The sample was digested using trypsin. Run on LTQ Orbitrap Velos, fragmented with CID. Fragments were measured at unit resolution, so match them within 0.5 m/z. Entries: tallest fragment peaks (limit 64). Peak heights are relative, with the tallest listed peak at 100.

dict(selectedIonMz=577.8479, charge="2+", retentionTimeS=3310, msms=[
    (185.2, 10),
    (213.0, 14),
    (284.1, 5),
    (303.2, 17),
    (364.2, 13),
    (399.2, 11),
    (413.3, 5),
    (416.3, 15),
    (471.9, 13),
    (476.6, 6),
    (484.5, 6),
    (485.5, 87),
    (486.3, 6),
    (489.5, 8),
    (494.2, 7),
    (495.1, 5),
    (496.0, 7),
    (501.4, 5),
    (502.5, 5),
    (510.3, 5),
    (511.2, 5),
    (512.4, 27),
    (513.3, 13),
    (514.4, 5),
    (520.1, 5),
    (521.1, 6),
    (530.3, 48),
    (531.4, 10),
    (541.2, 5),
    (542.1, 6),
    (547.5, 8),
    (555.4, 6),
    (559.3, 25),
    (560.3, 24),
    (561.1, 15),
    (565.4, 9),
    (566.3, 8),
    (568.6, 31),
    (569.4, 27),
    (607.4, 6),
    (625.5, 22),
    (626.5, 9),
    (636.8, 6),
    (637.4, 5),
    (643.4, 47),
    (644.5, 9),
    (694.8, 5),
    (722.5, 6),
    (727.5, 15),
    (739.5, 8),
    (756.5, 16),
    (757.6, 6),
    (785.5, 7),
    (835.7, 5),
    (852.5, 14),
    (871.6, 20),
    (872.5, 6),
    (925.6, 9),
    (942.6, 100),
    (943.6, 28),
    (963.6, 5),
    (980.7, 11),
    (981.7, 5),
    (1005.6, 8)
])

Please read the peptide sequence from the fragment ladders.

The precursor m/z of 577.8479 at charge 2+ translates to a neutral mass of 1153.681 Da.

We read the y series from the C-terminus, starting from water plus a proton (19.018):
y2 303.2: +284.2 = a gap (could be F + H, or H + M(+15.99), or K/Q + R, in either order)
y3 416.3: +113.1 = L/I
y4 530.3: +114.0 = N
y5 643.4: +113.1 = L/I
y6 756.5: +113.1 = L/I
y7 871.6: +115.1 = D
y8 942.6: +71.0 = A
Step from the last y ion to MH+: 212.1 = a gap (could be D + P, or L/I + V, in either order)

b series, reading in from the N-terminus, initial value a proton (1.007):
b ion 399.2: +398.2 = residues left unassigned
b ion 625.5: +226.3 = a gap (could be E + P, or L/I + L/I, in either order)
b ion 852.5: +227.0 = a gap (could be A + R, or K/Q + V, or L/I + N, in either order)
b ion 980.7: +128.2 = K/Q
MH+ minus water minus the last b ion: 156.0 = R

The steps fix <gap 212.1>ADLLNL(K/Q)R, where a mass stands for residues that they leave open. Mass does not tell L from I, so L stands for either.

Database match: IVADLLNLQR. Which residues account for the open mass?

Gap 212.1 -> IV (212.152)
Total: 1153.682 Da calculated, 1153.681 Da from the precursor.

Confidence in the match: confident
Assignments:
a2	185.2
y2	303.2
b4	399.2
y3	416.3
y8²⁺	471.9
b5 or y4-H2O	512.4
y4	530.3
y4 isotope	531.4
precursor-H2O²⁺	568.6
b6-H2O	607.4
b6	625.5
b6 isotope	626.5
y5	643.4
y5 isotope	644.5
b7-NH3	722.5
y6	756.5
y6 isotope	757.6
b8-NH3	835.7
b8	852.5
y7	871.6
y7 isotope	872.5
y8-NH3	925.6
y8	942.6
y8 isotope	943.6
b9-NH3	963.6
b9	980.7
b9 isotope	981.7